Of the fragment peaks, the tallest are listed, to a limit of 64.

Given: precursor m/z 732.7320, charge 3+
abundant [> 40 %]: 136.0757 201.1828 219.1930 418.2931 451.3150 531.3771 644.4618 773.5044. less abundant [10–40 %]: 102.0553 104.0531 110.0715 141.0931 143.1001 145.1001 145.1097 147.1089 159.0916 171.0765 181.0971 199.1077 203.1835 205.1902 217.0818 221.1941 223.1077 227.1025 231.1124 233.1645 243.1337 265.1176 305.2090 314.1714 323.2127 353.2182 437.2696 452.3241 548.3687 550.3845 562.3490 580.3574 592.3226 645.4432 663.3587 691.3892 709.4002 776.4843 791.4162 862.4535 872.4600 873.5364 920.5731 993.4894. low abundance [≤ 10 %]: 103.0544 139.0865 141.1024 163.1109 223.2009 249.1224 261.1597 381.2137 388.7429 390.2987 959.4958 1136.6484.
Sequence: (+304.21)-LLLEFTDTSYEEK(+304.21) (prob. 0.99)
Modified residues: an iTRAQ 8-plex tag on the N-terminus and an iTRAQ 8-plex tag on K13 | Error: -3.7 ppm | Explained intensity: 48% | Bond coverage: 11 of 12 | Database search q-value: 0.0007 | Source protein: Glutathione S-transferase Mu 3 (GSTM3, P21266) | Taxon: Homo sapiens
Assignments: 451.32 is y1; 136.08 is Y immonium; 773.50 is b4; 418.29 is b1; 531.38 is b2; 644.46 is b3; 580.36 is y2; 709.40 is y3; 305.21 is tag ion; 920.57 is b5; 243.13 is internal LE; 102.06 is E immonium; 872.46 is y4; 217.08 is internal TD; 562.35 is y2-H2O; 691.39 is y3-H2O; 231.11 is internal FT-H2O; 390.30 is a1; 249.12 is internal FT; 959.50 is y5; 1136.65 is b7

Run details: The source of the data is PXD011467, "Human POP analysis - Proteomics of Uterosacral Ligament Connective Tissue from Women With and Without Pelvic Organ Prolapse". organism=Homo sapiens. Recorded for this sample: material: uterosacral ligament connective tissue. Protein digestion was performed with trypsin. Mass spectrometer used: Q Exactive.